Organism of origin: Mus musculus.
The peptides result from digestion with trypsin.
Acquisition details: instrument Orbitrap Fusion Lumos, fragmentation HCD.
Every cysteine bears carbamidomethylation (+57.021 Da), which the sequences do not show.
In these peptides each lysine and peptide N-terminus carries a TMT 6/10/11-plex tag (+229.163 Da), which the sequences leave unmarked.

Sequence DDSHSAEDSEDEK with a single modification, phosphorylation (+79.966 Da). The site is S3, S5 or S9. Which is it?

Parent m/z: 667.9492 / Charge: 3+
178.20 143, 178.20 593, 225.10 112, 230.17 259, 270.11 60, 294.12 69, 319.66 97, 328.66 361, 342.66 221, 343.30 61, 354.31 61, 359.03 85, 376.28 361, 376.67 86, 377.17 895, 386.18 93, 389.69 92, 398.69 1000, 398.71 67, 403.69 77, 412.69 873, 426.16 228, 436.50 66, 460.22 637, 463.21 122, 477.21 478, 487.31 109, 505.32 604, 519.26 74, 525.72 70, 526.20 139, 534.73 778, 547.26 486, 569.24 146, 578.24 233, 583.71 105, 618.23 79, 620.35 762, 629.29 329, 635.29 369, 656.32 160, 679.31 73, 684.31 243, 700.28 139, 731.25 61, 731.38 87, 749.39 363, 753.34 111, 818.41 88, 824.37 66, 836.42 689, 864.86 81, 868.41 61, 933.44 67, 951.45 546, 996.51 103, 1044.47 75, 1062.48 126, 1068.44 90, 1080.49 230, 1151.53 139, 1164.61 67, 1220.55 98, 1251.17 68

Answer: S5 (DDSHS(ph)AEDSEDEK). There is a fit between b4++ at 342.66, b3 at 547.26 and b4 at 684.31 and S5, and none between b4++ at 342.66, b3 at 547.26 and b4 at 684.31 and S3. Ion(s) y5 at 836.42, y6 at 951.45 and y7 at 1080.49: match for S5, no match for S9.

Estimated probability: 99%
Peak assignments:
- b5-H3PO4++, 377.17
- b6-H3PO4++, 412.69
- b8-H3PO4++, 534.73
- y3, 620.35
- y5, 836.42
- b2, 460.22
- y2, 505.32
- y6, 951.45
- b3, 547.26
- b7-H3PO4++, 477.21
- precursor-H3PO4+++, 635.29
- y4, 749.39
- y1, 376.28
- whole tag, 230.17
- b4, 684.31
- b9-H3PO4++, 578.24
- y7, 1080.49
- b5++, 426.16
- b4++, 342.66
- a4, 656.32
- y8, 1151.53
- b7++, 526.20
- b11-H3PO4++, 700.28
- y7-H2O, 1062.48
- internal-SH, 225.10
- b5-H3PO4, 753.34
- y2-H2O, 487.31
- b8++, 583.71
- y9-H3PO4, 1220.55
- b8-H3PO4, 1068.44
- y5-H2O, 818.41
- y4-H2O, 731.38
- b9-H2O++, 618.23
- a3, 519.26
- y10-H3PO4++, 679.31
- y6-H2O, 933.44
- b6-H3PO4, 824.37